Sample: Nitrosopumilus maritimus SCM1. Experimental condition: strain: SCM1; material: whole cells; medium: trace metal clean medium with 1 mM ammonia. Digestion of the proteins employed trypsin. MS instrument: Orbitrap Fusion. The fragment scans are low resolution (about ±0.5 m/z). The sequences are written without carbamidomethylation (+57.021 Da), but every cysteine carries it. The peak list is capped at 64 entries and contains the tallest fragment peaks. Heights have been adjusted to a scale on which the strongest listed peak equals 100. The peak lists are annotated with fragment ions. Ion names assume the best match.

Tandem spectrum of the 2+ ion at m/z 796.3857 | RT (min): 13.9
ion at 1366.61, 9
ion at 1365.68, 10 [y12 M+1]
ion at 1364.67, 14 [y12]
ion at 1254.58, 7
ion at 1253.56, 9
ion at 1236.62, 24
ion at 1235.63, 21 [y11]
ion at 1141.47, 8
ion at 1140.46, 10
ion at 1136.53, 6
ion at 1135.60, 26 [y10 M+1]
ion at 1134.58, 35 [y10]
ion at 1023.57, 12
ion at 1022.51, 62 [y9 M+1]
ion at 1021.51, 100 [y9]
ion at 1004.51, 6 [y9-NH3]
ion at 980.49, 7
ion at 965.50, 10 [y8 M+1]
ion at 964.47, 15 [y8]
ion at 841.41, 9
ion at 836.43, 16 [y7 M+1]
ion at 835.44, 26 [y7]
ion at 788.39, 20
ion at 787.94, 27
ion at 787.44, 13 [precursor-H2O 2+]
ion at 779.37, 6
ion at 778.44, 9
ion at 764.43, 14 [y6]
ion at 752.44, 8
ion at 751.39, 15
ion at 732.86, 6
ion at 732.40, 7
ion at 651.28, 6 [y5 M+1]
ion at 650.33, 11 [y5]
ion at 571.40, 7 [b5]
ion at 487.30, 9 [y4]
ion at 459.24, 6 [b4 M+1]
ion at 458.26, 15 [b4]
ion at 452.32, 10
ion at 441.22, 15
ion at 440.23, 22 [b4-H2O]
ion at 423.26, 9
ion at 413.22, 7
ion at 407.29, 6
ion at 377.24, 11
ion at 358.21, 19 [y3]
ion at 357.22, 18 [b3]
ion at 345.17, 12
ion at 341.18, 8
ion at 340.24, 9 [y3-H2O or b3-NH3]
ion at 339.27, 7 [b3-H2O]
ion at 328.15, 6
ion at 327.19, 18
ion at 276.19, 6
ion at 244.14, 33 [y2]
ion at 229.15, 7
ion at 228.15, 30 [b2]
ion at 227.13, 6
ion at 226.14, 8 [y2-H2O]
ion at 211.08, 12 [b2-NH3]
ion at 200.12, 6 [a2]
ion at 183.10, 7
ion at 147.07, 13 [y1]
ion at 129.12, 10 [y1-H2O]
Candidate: INETLGEANYENPK
Est. probability: 0.99
Elemental formula: C68H106N18O26
Mass error: +2.7 ppm
Bond coverage: 12 of 13
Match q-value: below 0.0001
From protein: Peptidase (Nmar_1648, A9A1M9)
Protein's organism: Nitrosopumilus maritimus
Observed mass: 1590.757 Da
Residues the ladder does not order: I1-N2